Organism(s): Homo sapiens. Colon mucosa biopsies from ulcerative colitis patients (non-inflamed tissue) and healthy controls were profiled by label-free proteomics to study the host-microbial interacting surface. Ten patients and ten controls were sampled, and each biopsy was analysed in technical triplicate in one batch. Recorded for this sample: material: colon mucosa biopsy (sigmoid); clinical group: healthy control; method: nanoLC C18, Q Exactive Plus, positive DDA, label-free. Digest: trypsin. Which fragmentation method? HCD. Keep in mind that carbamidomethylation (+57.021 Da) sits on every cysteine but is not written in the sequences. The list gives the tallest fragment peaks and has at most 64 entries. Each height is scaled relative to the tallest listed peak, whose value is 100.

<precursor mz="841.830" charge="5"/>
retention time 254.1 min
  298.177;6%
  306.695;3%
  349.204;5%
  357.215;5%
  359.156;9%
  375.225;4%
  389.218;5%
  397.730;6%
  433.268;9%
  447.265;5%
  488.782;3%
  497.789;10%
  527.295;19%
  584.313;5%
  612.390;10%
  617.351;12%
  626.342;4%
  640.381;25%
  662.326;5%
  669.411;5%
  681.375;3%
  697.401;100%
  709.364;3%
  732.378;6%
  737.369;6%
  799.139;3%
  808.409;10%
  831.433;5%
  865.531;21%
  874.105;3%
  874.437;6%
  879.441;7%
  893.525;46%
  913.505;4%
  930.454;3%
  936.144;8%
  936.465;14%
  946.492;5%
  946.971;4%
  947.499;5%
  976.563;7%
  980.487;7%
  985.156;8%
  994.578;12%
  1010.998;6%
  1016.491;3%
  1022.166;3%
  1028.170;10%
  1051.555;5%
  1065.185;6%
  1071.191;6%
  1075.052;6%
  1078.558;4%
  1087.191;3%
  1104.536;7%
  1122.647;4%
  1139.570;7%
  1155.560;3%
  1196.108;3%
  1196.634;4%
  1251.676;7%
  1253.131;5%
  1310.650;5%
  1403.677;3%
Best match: LREQLGPVTQEFWDNLEKETEGLRQEMSKDLEEVK picked at isotope +1 [90%]
Modified residues: none | Elemental formula: C182H291N49O63S | Backbone bonds with an ion: 22 of 34 | Protein: Apolipoprotein A-I (APOA1, P02647) | Organism: Homo sapiens | Observed mass: 4204.114 Da (M+1 peak) | Stretches of unproven order: L1-Q4, T20-E21, G22-E26, S28-K29, L31-E32, E33-K35
Peak assignments:
- 375.23: y(3)
- 617.35: y(5)
- 732.38: y(6)
- 947.50: y(8)
- 1078.56: y(9)
- 831.43: y(14)++
- 946.49: y(16)++
- 1011.00: y(17)++
- 1075.05: y(18)++
- 1139.57: y(19)++
- 1196.11: y(20)++
- 1253.13: y(21)++
- 1310.65: y(22)++
- 874.11: y(22)+++
- 1403.68: y(23)++
- 985.16: y(24)+++
- 1028.17: y(25)+++
- 1104.54: y(27)+++
- 527.30: b(4)
- 640.38: b(5)
- 697.40: b(6)
- 349.20: b(6)++
- 397.73: b(7)++
- 893.53: b(8)
- 447.27: b(8)++
- 994.58: b(9)
- 497.79: b(9)++
- 1122.65: b(10)
- 1251.68: b(11)
- 626.34: b(11)++
- 357.22: y(3)-H2O
- 737.37: y(12)-H2O++
- 389.22: b(7)-NH3++
- 976.56: b(9)-H2O
- 488.78: b(9)-H2O++
- 612.39: a(5)
- 669.41: a(6)
- 865.53: a(8)
- 298.18: int. PVT
- 359.16: int. TQE
- 874.44: y(22)+++ isotope